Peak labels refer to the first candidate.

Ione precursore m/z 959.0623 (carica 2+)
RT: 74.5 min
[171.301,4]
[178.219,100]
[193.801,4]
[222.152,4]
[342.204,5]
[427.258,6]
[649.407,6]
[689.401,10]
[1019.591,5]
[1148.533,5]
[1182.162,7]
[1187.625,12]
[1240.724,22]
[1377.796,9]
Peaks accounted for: 342.20 is b3 | 427.26 is int. LDVV | 689.40 is y12++ | 1240.72 is y11 | 1377.80 is y12
What it could be:
1. LLDVVHPAAK[+114.0429]TLVDIAK (prob. 0.55)
2. LLDVVHPAAKTLVDIAK[+114.0429] (prob. 0.05)
3. something else (prob. 0.40)
Precursor neutral mass: 1916.110 Da

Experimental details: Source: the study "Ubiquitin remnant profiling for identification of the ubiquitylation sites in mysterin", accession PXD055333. Taxon: Homo sapiens. Sample details: strain: HEK293T; material: cells; genotype: mysterin RING finger mutant (H4014N) overexpression; extract: K-ε-GG ubiquitin remnant peptide enrichment. Digested with trypsin. Mass spectrometer: Orbitrap Fusion Lumos. Fragmentation method: HCD.